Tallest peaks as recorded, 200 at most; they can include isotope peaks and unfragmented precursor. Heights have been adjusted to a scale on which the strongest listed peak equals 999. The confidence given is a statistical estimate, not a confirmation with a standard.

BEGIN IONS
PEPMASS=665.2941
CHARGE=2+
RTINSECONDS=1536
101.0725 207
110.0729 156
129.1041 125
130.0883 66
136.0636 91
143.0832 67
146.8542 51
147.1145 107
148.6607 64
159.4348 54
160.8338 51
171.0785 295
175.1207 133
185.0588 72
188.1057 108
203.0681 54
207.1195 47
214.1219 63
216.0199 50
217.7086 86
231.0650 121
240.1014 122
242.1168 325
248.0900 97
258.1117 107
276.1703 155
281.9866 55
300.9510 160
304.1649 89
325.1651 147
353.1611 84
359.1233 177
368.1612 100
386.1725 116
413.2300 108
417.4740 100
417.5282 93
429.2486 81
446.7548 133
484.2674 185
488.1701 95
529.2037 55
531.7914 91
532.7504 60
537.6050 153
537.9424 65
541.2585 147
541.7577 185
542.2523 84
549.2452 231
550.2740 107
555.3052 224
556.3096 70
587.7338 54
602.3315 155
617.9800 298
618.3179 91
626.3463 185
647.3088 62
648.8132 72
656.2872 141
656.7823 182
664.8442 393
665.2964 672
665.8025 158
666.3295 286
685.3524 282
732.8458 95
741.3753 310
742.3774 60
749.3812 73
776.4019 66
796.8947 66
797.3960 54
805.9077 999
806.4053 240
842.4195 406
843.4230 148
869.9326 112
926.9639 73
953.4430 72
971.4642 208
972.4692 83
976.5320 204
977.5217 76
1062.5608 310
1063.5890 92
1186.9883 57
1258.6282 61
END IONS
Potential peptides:
  DDQETDAAAHTR - confident
Modifications: none | Formula: C51H80N18O24 | Theoretical neutral mass: 1328.5593 Da | Precursor error: +10.8 ppm | Share of listed intensity explained: 37% | Bond coverage: 10 of 11 | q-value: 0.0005 | Stretches of unproven order: none
What each peak is: prec(2+) (665.2964) | y8 (842.4195) | y7 (741.3753) | y5 (555.3052) | y9 (971.4642) | immonium Q (101.0725) | y10-NH3(2+) (541.7577) | y4 (484.2674) | y6 (626.3463) | prec-NH3(2+) (656.7823) | b3 (359.1233) | prec(2+) M+1 (665.8025) | immonium H (110.0729) | y2 (276.1703) | y8 M+1 (843.4230) | y10-H2O(2+) (541.2585) | prec-H2O(2+) (656.2872) | y1 (175.1207) | b2 (231.0650) | y3 (413.2300) | internal DAA (258.1117) | b4 (488.1701) | y9 M+1 (972.4692) | y5 M+1 (556.3096) | internal AAA (214.1219) | y7 M+1 (742.3774) | a2 (203.0681)

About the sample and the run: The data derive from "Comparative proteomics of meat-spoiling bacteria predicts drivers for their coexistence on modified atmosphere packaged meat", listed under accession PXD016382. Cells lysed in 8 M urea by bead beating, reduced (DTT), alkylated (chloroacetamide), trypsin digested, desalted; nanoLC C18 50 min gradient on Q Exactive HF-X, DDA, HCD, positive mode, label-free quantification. Conditions of this sample: material: bacterial cells; medium: meat simulation medium; time: exponential growth phase. Digested with trypsin. Instrument: Q Exactive HF-X, HCD.